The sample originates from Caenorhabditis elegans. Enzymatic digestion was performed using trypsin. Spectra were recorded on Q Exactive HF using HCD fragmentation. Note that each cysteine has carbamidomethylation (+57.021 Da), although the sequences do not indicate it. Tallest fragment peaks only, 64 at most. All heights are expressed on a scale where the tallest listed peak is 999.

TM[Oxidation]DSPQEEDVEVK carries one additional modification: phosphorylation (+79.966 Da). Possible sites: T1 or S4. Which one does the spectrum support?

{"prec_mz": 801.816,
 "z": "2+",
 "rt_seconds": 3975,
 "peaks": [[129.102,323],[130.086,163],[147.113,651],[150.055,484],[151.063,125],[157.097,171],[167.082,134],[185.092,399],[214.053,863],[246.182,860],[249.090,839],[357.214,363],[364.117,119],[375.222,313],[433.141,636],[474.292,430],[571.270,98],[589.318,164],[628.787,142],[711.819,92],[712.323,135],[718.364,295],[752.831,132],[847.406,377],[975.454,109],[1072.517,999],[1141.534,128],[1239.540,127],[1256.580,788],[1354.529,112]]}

S4 accounts for b2 at 249.090, b3 at 364.117 and y11 at 1354.529, which T1 cannot do. The modification is on S4: TM[Oxidation]DS[Phospho]PQEEDVEVK.

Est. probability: 99%
Annotation: 147.113 -> y1 | 246.182 -> y2 | 375.222 -> y3 | 474.292 -> y4 | 589.318 -> y5 | 718.364 -> y6 | 847.406 -> y7 | 975.454 -> y8 | 1072.517 -> y9 | 1354.529 -> y11 | 249.090 -> b2 | 364.117 -> b3 | 129.102 -> y1-H2O | 130.086 -> y1-NH3 | 357.214 -> y3-H2O | 1141.534 -> y10-H3PO4 | 571.270 -> y10-H3PO4++ | 1256.580 -> y11-H3PO4 | 628.787 -> y11-H3PO4++ | 185.092 -> b2-CH4SO | 433.141 -> b4-H3PO4 | 752.831 -> prec-H3PO4++